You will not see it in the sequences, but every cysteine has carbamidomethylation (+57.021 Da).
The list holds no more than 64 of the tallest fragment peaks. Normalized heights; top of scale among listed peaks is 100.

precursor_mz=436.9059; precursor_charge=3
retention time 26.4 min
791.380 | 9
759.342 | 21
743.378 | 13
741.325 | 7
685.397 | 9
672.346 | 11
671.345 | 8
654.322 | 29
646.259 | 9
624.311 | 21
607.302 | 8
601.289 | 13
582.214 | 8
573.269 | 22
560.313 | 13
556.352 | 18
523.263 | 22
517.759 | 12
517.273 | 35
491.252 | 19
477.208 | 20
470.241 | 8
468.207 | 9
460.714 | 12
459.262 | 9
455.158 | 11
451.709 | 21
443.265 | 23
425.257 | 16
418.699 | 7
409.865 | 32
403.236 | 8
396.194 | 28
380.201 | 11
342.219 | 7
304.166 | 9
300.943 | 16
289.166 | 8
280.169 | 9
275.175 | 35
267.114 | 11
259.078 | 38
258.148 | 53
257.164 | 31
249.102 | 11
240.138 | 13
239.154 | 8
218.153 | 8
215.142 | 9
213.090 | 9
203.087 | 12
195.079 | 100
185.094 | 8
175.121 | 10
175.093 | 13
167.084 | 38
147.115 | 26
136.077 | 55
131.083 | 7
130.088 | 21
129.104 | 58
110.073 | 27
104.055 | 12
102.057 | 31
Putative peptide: KNVTIETSAM[+15.9949]AK 0.99
Modifications: oxidation on M10 | Calculated mass: 1307.6755 Da | Matched intensity: 24% | Bonds covered: 7 of 11 | Protein: Dihydrolipoyl dehydrogenase (lpdA, A0AAW9K3A7) | Neutral mass: 1307.696 Da | Residues whose order the peaks leave open: K1-V3, S8-M10
Peak annotations:
- y1-H2O, 129.104
- imm. E, 102.057
- y1, 147.115
- b4, 443.265
- y5, 523.263
- y6, 624.311
- y1-NH3, 130.088
- b5, 556.352
- b4-H2O, 425.257
- y6-CH4SO, 560.313
- imm. M, 104.055
- y5-CH4SO, 459.262
- b6, 685.397
- y2, 218.153
- b3, 342.219

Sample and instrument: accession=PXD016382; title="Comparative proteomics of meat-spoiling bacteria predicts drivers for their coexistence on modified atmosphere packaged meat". Conditions of this sample: material: bacterial cells; medium: meat simulation medium; time: exponential growth phase. Cleaved with trypsin. Precursors were fragmented using HCD; instrument: Q Exactive HF-X.